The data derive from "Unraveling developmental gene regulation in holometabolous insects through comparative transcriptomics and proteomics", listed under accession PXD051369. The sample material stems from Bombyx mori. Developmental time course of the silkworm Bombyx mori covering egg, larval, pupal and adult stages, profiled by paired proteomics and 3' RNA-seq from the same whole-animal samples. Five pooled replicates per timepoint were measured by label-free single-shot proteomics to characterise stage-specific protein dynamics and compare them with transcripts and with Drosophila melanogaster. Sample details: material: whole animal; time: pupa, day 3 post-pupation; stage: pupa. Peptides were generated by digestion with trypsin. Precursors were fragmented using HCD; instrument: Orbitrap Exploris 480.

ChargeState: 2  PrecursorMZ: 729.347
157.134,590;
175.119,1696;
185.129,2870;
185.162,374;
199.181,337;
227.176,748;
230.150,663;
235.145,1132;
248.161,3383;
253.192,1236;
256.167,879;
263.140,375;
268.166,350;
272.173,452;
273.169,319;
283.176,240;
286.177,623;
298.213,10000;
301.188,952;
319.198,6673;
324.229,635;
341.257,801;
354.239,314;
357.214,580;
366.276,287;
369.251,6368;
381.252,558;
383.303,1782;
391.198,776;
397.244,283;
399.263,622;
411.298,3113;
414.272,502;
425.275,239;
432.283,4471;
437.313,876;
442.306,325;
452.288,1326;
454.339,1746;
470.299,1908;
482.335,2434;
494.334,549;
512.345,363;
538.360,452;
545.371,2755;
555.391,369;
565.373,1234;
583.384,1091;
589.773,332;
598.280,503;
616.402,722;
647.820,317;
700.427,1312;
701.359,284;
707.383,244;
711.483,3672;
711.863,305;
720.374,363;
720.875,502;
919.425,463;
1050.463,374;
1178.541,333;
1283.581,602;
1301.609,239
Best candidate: YVQMFEDVRDR, 0.90
Monoisotopic mass: 1456.6769 Da; Residues whose order the peaks leave open: M4-D10
Marked peaks:
175.119	y1 +R
598.280	y9++
647.820	y10++ +V
263.140	b2 +YV
391.198	b3 +Q
1283.581	b10
919.425	y7-NH3
1050.463	y8-NH3
1178.541	y9-NH3
589.773	y9-NH3++
235.145	a2